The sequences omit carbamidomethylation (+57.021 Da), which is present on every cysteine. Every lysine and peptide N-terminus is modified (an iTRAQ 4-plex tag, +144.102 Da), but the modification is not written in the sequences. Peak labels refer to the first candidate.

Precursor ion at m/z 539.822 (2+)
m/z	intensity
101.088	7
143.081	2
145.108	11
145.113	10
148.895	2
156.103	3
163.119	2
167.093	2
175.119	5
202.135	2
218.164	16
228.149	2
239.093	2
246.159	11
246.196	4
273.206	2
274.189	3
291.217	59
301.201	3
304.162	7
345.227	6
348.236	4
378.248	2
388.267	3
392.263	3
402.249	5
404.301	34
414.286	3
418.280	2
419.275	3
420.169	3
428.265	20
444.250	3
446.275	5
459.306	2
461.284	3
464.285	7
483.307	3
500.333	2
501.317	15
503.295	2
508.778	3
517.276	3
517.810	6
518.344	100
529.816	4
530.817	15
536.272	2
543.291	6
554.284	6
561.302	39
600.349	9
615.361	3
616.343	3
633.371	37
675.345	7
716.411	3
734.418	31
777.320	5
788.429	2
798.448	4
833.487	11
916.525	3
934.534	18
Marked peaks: 291.217 y1; 404.301 y2; 518.344 y3; 633.371 y4; 734.418 y5; 833.487 y6; 246.159 b1; 345.227 b2; 446.275 b3; 561.302 b4; 675.345 b5; 788.429 b6; 273.206 y1-H2O; 274.189 y1-NH3; 500.333 y3-H2O; 501.317 y3-NH3; 615.361 y4-H2O; 616.343 y4-NH3; 716.411 y5-H2O; 428.265 b3-H2O; 543.291 b4-H2O; 218.164 a1; 418.280 a3; 530.817 precursor-H2O^2
Sequences that fit: {"TVTN[+0.9840]NLK": 0.99}
Calculated mass: 1077.6274 Da; Matched intensity: 71%; Bond coverage: 6 of 6; Precursor neutral mass: 1077.629 Da; Order not shown by the fragments: none

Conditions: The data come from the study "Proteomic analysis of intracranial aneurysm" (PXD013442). This sample is of Homo sapiens origin. Sample details: material: brain vessel tissue; groups in itraq mix: control and three intracranial aneurysm subgroups (pooled). The enzyme used for digestion was trypsin. Instrument: LTQ Orbitrap, HCD.